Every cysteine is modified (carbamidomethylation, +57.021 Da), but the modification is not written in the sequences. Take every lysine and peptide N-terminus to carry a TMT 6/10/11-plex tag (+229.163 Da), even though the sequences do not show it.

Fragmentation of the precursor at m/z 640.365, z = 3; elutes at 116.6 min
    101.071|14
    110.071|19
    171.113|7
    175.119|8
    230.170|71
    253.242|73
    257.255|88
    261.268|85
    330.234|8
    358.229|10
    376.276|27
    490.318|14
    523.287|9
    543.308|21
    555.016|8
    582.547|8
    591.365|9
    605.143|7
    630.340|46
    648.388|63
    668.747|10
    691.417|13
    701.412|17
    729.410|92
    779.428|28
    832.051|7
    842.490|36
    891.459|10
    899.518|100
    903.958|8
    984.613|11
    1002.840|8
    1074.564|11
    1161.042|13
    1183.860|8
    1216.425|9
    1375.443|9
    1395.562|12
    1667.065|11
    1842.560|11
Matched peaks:
y1 376.276
y2 490.318
y3 591.365
y4 648.388
y5 779.428
b1 358.229
b3 543.308
b4 630.340
b5 729.410
b6 842.490
b7 899.518
a1 330.234
a5 701.412
int. IG 171.113
Q immonium 101.071
whole tag 230.170
Match: QGQSVIGLQMGTNK, 99%
Mods: only the fixed ones
Intensity explained: 55%
Backbone bonds with an ion: 11 of 13
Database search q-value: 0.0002
From protein: Transgelin (MGAL_10B074503, A0A8B6CWL2)
Residues whose order the peaks leave open: G2-Q3, L8-Q9

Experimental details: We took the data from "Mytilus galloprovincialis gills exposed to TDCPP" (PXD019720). The sample analysed here came from Mytilus galloprovincialis. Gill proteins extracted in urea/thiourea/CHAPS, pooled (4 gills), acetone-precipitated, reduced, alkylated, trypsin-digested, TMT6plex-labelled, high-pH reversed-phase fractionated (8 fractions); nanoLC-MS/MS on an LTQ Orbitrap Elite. Sample details: run type: fraction series; material: gills; mixed conditions: control, solvent control (acetone) and TDCPP 10 µg/L at 7 and 28 days; extract: high pH reversed-phase peptide fraction; fraction: fraction 7. The digestion used trypsin. The experiment used LTQ Orbitrap Elite as its mass spectrometer.